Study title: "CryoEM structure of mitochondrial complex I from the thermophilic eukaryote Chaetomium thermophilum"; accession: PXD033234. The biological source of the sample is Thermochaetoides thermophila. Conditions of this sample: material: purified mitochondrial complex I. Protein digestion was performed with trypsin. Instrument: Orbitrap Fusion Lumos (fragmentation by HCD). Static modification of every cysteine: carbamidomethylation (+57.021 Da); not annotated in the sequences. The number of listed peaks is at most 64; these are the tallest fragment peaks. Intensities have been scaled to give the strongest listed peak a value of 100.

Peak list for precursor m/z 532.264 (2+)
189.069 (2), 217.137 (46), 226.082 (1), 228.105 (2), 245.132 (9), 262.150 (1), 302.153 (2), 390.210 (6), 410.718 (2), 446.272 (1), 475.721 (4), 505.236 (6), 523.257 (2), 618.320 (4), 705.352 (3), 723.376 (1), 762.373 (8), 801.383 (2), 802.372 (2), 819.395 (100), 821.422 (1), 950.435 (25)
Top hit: IMGGSLDQSR
Certainty: 99%
Molecular formula: C42H74N14O16S; Matched intensity: 96%; Cleavages seen: 8 of 9; Order taken from the database: S9-R10
Marked peaks: [(189.069, "MG internal"), (217.137, "a2+"), (245.132, "b2+"), (262.150, "y2+"), (302.153, "b3+"), (390.210, "y3+"), (475.721, "y9++"), (505.236, "y4+"), (523.257, "p-H2O++"), (618.320, "y5+"), (705.352, "y6+"), (762.373, "y7+"), (801.383, "y8-H2O+"), (802.372, "b8+"), (819.395, "y8+"), (950.435, "y9+")]